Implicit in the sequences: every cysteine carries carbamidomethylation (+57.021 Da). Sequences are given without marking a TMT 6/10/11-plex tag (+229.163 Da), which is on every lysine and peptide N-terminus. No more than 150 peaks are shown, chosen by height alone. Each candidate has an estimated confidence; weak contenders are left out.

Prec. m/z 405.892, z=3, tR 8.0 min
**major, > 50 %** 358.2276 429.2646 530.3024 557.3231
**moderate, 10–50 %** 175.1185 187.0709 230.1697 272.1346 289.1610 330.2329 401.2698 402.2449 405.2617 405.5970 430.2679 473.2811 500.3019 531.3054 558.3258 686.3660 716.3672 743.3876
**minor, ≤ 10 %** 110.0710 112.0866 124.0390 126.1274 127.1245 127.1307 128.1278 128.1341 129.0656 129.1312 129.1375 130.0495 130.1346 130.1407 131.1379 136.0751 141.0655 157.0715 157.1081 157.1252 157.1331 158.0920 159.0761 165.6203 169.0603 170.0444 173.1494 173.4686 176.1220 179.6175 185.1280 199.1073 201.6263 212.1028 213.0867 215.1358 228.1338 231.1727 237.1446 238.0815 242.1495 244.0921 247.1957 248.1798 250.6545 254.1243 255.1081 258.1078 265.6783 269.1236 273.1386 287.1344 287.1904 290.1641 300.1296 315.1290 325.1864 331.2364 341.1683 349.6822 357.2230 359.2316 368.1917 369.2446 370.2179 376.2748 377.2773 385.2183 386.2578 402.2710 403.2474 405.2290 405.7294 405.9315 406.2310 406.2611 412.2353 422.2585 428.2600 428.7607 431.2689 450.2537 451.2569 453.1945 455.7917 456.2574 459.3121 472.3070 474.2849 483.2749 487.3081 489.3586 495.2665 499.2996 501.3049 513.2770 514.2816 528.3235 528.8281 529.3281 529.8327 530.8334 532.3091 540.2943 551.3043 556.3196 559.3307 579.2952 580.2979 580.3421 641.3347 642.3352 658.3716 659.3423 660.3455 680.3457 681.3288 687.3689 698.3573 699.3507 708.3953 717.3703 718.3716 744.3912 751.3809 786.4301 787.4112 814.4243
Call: QAAGEGAINR
Reliability: 0.99
PTMs: only the fixed ones
Matched intensity: 82%
Bond coverage: 9 of 9
Protein match: Importin subunit alpha (CTHT_0052900, G0SDT2)
Protein's organism: Chaetomium thermophilum
Order taken from the database: none
Peak annotations: 112.0866 (imm(R-NH3)); 126.1274 (reporter); 127.1245 (reporter); 127.1307 (reporter); 128.1278 (reporter); 128.1341 (reporter); 129.0656 (internal AG); 129.1312 (reporter); 129.1375 (reporter); 130.1346 (reporter); 130.1407 (reporter); 131.1379 (reporter); 157.1081 (y(1)-H2O); 157.1331 (internal AI-CO); 158.0920 (y(1)-NH3); 159.0761 (internal GE-CO); 169.0603 (internal GE-H2O); 175.1185 (y(1)); 176.1220 (y(1) isotope); 185.1280 (internal AI); 187.0709 (internal GE); 201.6263 (y(3)++); 228.1338 (internal IN); 230.1697 (tag ion); 231.1727 (tag ion isotope); 237.1446 (y(4)++); 242.1495 (internal GAI); 244.0921 (internal GEG); 258.1078 (internal AGE); 272.1346 (y(2)-NH3); 273.1386 (y(2)-NH3 isotope); 289.1610 (y(2)); 290.1641 (y(2) isotope); 315.1290 (internal AGEG); 330.2329 (a(1)); 331.2364 (a(1) isotope); 349.6822 (y(7)-H2O++); 358.2276 (b(1)); 359.2316 (b(1) isotope); 385.2183 (y(3)-NH3); 401.2698 (a(2)); 402.2449 (y(3)); 402.2710 (a(2) isotope); 403.2474 (y(3) isotope); 412.2353 (b(2)-NH3); 429.2646 (b(2)); 430.2679 (b(2) isotope); 431.2689 (b(2) 2nd isotope); 456.2574 (y(4)-NH3); 472.3070 (a(3)); 473.2811 (y(4)); 474.2849 (y(4) isotope); 483.2749 (b(3)-NH3); 500.3019 (b(3)); 501.3049 (b(3) isotope); 513.2770 (y(5)-NH3); 514.2816 (y(5)-NH3 isotope); 529.3281 (a(4)); 530.3024 (y(5)); 531.3054 (y(5) isotope); 532.3091 (y(5) 2nd isotope); 540.2943 (b(4)-NH3); 557.3231 (b(4)); 558.3258 (b(4) isotope); 559.3307 (b(4) 2nd isotope); 641.3347 (y(6)-H2O); 642.3352 (y(6)-H2O isotope); 658.3716 (a(5)); 659.3423 (y(6)); 660.3455 (y(6) isotope); 686.3660 (b(5)); 687.3689 (b(5) isotope); 698.3573 (y(7)-H2O); 716.3672 (y(7)); 717.3703 (y(7) isotope); 718.3716 (y(7) 2nd isotope); 743.3876 (b(6)); 744.3912 (b(6) isotope); 786.4301 (a(7)); 787.4112 (y(8)); 814.4243 (b(7))

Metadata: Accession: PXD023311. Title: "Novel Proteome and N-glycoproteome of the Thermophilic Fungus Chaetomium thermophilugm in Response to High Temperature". The sample derives from Thermochaetoides thermophila. Sample details: strain: CGMCC 3.17990; material: mycelium; medium: CCM medium; time: 3 days growth; temperature: 30, 50 and 55 °C mixed in one TMT set; fraction: 9. The protein sample was treated with trypsin for digestion. Mass spectrometer: Q Exactive Plus. Fragmentation method: HCD.